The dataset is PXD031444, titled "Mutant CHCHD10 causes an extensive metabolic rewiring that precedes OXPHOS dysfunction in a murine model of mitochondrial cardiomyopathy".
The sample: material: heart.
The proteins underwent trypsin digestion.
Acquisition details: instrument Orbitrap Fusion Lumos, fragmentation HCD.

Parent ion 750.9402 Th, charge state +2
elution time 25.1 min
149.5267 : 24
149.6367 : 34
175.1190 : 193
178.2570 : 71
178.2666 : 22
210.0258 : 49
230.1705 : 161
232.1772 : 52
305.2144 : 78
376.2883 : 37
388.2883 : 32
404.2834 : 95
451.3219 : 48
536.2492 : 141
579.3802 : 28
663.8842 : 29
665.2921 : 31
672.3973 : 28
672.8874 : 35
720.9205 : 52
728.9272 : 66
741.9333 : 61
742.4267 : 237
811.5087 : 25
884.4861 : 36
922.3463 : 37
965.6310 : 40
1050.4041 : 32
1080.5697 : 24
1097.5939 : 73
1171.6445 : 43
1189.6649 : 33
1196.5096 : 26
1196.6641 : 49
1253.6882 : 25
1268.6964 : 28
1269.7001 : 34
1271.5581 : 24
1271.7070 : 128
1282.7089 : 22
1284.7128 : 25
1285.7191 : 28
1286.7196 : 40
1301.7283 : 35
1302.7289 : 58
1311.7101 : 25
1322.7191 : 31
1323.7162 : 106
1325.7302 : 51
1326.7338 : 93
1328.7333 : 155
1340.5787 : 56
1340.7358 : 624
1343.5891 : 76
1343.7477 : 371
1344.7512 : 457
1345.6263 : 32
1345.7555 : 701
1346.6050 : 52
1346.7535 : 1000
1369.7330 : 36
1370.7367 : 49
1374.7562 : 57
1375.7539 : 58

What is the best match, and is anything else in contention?
1. [+304.2071]-VK[+304.2071]EMTER (0.98)

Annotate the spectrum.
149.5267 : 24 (?)
149.6367 : 34 (?)
175.1190 : 193 (y1)
178.2570 : 71 (?)
178.2666 : 22 (?)
210.0258 : 49 (?)
230.1705 : 161 (?)
232.1772 : 52 (?)
305.2144 : 78 (whole tag)
376.2883 : 37 (a1)
388.2883 : 32 (?)
404.2834 : 95 (b1)
451.3219 : 48 (?)
536.2492 : 141 (y4)
579.3802 : 28 (?)
663.8842 : 29 (b6^2+)
665.2921 : 31 (y5)
672.3973 : 28 (?)
672.8874 : 35 (?)
720.9205 : 52 (?)
728.9272 : 66 (?)
741.9333 : 61 (parent-H2O^2+)
742.4267 : 237 (parent-NH3^2+)
811.5087 : 25 (?)
884.4861 : 36 (?)
922.3463 : 37 (?)
965.6310 : 40 (b3)
1050.4041 : 32 (?)
1080.5697 : 24 (y6-NH3)
1097.5939 : 73 (y6)
1171.6445 : 43 (?)
1189.6649 : 33 (?)
1196.5096 : 26 (?)
1196.6641 : 49 (?)
1253.6882 : 25 (?)
1268.6964 : 28 (?)
1269.7001 : 34 (?)
1271.5581 : 24 (?)
1271.7070 : 128 (?)
1282.7089 : 22 (?)
1284.7128 : 25 (?)
1285.7191 : 28 (?)
1286.7196 : 40 (?)
1301.7283 : 35 (?)
1302.7289 : 58 (?)
1311.7101 : 25 (?)
1322.7191 : 31 (?)
1323.7162 : 106 (?)
1325.7302 : 51 (?)
1326.7338 : 93 (?)
1328.7333 : 155 (?)
1340.5787 : 56 (?)
1340.7358 : 624 (?)
1343.5891 : 76 (?)
1343.7477 : 371 (?)
1344.7512 : 457 (?)
1345.6263 : 32 (?)
1345.7555 : 701 (?)
1346.6050 : 52 (?)
1346.7535 : 1000 (?)
1369.7330 : 36 (?)
1370.7367 : 49 (?)
1374.7562 : 57 (?)
1375.7539 : 58 (?)

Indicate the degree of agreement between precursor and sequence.
The mass error is +2.1 ppm, as the calculated m/z is 750.9386.

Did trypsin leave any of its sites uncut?
Missed cleavage count: 1; located after K2.

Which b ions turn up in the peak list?
b1, b3 and b6.